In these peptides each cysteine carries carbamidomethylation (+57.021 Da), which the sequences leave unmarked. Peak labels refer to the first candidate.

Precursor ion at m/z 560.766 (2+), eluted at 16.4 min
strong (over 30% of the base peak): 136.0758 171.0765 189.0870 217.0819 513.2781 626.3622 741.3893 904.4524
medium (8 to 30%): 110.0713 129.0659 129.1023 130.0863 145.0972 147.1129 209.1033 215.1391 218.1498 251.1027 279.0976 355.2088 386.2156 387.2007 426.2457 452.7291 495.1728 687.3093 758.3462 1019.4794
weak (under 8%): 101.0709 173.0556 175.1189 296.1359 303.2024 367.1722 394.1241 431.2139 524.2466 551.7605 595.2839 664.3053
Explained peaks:
m/z 147.11: y(1) +K
m/z 218.15: y(2) +A
m/z 355.21: y(3) +H
m/z 426.25: y(4) +A
m/z 513.28: y(5) +S
m/z 626.36: y(6) +L
m/z 741.39: y(7) +D
m/z 904.45: y(8) +Y
m/z 452.73: y(8)++
m/z 1019.48: y(9) +D
m/z 217.08: b(2) +TD
m/z 495.17: b(4) +YD
m/z 129.10: y(1)-H2O
m/z 130.09: y(1)-NH3
m/z 189.09: a(2)
m/z 551.76: prec-H2O++
m/z 209.10: internal-AH
m/z 251.10: internal-DY-CO
m/z 279.10: internal-DY
m/z 296.14: internal-SAH
m/z 367.17: internal-SAHA
m/z 394.12: internal-DYD
m/z 110.07: immonium H
m/z 136.08: immonium Y
First choice: TDYDLSAHAK - 0.99
Modifications: none | Chemical formula: C48H73N13O18 | Bonds covered: 9 of 9 | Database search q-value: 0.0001 | Neutral mass: 1119.517 Da

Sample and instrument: The enzyme used for digestion was trypsin. Acquisition details: instrument Orbitrap Exploris 480, fragmentation HCD.